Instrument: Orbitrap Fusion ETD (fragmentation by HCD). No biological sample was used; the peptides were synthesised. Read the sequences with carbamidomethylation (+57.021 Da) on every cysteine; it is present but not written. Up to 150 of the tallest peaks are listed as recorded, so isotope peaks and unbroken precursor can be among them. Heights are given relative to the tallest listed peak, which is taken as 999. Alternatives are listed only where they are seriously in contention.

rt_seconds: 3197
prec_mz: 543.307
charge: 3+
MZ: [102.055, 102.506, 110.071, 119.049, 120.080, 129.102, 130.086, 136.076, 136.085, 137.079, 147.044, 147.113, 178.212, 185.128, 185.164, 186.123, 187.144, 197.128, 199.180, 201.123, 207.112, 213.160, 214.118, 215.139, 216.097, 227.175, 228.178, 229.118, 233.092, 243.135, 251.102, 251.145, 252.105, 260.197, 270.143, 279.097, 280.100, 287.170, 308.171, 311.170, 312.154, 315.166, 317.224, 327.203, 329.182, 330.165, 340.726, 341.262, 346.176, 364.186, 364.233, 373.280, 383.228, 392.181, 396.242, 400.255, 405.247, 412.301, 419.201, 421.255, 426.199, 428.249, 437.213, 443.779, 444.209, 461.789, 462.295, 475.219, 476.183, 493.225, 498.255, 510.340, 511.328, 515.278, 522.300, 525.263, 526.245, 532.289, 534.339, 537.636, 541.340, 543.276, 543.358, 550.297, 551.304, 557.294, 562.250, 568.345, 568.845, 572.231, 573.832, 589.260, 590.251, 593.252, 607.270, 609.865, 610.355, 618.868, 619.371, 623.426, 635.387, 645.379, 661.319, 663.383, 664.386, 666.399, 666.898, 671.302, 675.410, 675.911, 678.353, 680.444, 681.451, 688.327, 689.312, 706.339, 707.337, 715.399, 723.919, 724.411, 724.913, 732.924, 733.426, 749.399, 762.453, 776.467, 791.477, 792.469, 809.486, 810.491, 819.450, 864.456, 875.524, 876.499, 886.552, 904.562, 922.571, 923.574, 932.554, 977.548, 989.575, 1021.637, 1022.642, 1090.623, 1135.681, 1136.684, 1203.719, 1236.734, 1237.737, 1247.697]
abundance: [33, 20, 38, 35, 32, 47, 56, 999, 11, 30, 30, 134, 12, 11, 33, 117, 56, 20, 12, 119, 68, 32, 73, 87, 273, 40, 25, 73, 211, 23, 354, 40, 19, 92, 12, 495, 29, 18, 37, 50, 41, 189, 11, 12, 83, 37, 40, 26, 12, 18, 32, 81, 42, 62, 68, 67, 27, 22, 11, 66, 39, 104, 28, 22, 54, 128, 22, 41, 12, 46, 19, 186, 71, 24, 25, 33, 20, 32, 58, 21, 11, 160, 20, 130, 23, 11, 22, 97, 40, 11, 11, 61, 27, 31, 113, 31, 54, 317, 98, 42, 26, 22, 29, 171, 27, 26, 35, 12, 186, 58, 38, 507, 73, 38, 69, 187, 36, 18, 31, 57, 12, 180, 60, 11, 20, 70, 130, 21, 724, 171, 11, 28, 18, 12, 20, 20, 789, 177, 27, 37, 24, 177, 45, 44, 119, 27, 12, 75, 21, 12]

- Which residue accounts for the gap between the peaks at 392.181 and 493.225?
  The gap is 101.044, which matches threonine (T), residue mass 101.048.

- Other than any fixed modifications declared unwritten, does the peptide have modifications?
  Modifications to report: none.

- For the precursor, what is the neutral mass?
  1626.899 Da = 3 × (m/z − 1.00728).

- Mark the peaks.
  136.076  Imm-Y
922.571  y8
809.486  y7
680.444  y6
279.097  b2
251.102  a2
618.868  y11 2+
216.097  internal TN
315.166  internal TNV
706.339  b6
675.410  y12 2+
510.340  y4
732.924  y13 2+
923.574  y8 isotope
1021.637  y9
810.491  y7 isotope
147.113  y1
791.477  y7-H2O
461.789  y8 2+
1135.681  y10
201.123  internal DI-CO
186.123  internal NV-CO
607.270  b5
428.249  internal ITNV
619.371  y11 2+ isotope
568.345  y10 2+
260.197  y2
215.139  internal IT
329.182  internal ITN
373.280  y3
1236.734  y11
214.118  internal NV
229.118  internal DI
681.451  y6 isotope
511.328  y9 2+
689.312  b6-NH3
396.242  y7-H2O 2+
421.255  internal GIHL
392.181  b3
589.260  b5-H2O
733.426  y13 2+ isotope
675.911  y12 2+ isotope
724.411  y13-NH3 2+
130.086  y1-NH3
187.144  y3 2+
610.355  y11-NH3 2+
444.209  internal DITN
311.170  internal ITN-H2O
129.102  y1-H2O
493.225  b4
1022.642  y9 isotope
623.426  y5
475.219  b4-H2O
312.154  internal DIT-H2O
251.145  internal IH
340.726  y6 2+
227.175  internal LI
568.845  y10 2+ isotope
688.327  b6-H2O
678.353  a6
110.071  Imm-H
330.165  internal DIT
308.171  internal GIH
707.337  b6 isotope
666.898  y12-NH3 2+
102.055  Imm-E
185.164  internal VL-CO
364.233  internal IHL
213.160  internal VL
723.919  y13-H2O 2+
609.865  y11-H2O 2+
137.079  Imm-Y isotope
280.100  b2 isotope
437.213  internal EGIH
590.251  b5-NH3
405.247  y7 2+
1136.684  y10 isotope
666.399  y12-H2O 2+
243.135  internal LE
462.295  y8 2+ isotope
1237.737  y11 isotope
537.636  parent-NH3 3+
792.469  y7-H2O isotope
197.128  internal IT-H2O
904.562  y8-H2O
252.105  a2 isotope
364.186  a3
327.203  internal NVL
199.180  internal LI-CO
724.913  y13-NH3 2+ isotope

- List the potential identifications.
  YDITNVLEGIHLIK 99%

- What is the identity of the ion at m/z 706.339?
  m/z 706.339 corresponds to b6, i.e. the first 6 residues (YDITNV), charge 1+.

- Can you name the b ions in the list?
  b2, b3, b4, b5 and b6.